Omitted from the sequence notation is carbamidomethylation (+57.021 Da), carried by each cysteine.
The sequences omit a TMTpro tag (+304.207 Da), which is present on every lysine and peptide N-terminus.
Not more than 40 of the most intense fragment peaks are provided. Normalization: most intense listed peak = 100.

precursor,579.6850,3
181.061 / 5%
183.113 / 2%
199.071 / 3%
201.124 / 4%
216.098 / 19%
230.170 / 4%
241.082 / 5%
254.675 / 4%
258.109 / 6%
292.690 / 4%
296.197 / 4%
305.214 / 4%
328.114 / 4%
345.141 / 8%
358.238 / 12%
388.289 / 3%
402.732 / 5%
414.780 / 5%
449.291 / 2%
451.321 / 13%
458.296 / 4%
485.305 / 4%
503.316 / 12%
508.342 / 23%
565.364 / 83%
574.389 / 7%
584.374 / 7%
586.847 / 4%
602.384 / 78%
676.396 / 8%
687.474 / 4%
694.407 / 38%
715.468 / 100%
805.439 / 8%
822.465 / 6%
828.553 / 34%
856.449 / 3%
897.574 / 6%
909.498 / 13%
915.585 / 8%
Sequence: PTVIISQEGGK [very high, 99%]
Modifications: only the fixed ones
Error: +0.1 ppm
Bond coverage: 9 of 10
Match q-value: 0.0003
Organism: Mus musculus
Measured neutral mass: 1736.033 Da
Assignments:
451.321 y1
508.342 y2
254.675 y2++
565.364 y3
694.407 y4
822.465 y5
909.498 y6
503.316 b2
602.384 b3
715.468 b4
828.553 b5
915.585 b6
676.396 y4-H2O
805.439 y5-NH3
402.732 y5-H2O++
485.305 b2-H2O
584.374 b3-H2O
897.574 b6-H2O
574.389 a3
687.474 a4
183.113 TV-H2O internal
201.124 TV internal
216.098 SQ internal
258.109 QE internal
345.141 SQE internal
305.214 intact tag

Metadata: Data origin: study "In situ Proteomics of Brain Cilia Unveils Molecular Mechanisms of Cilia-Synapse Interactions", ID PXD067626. The sample was prepared from Mus musculus. Conditions of this sample: extract: streptavidin-enriched biotinylated proteins; fraction: fraction 7. enzyme=trypsin. Fragmentation method: HCD.